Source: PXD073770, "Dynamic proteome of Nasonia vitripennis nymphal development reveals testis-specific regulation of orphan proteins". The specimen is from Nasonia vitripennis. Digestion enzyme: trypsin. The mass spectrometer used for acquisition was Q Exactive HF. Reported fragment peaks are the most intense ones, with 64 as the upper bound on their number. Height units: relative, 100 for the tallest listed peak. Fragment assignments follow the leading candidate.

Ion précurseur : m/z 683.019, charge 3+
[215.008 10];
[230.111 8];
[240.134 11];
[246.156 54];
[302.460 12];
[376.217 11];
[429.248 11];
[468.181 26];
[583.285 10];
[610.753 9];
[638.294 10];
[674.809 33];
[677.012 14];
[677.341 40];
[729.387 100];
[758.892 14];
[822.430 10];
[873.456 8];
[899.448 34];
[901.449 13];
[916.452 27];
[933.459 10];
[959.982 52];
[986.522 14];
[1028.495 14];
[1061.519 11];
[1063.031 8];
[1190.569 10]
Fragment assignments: 246.156 = y2, 729.387 = y6, 429.248 = y7^2, 986.522 = y8, 822.430 = y14^2, 916.452 = y16^2, 959.982 = y17^2, 933.459 = b9, 1061.519 = b10, 1190.569 = b11, 901.449 = b16^2, 677.012 = prec-H2O^3, 677.341 = prec-NH3^3
Ranking:
#1 KSSTQTTQAQEKPKEEAR (90%)
Chemical formula: C83H143N27O33
Theoretical neutral mass: 2046.0342 Da
Matched intensity: 63%
Bonds covered: 8 of 17
Source protein: Spectrin beta chain (A0A7M7QK87)
Protein positions: 2148-2165
Protein's organism: Nasonia vitripennis
Residues whose order the peaks leave open: S3-T4, Q5-A9, P13-E16, A17-R18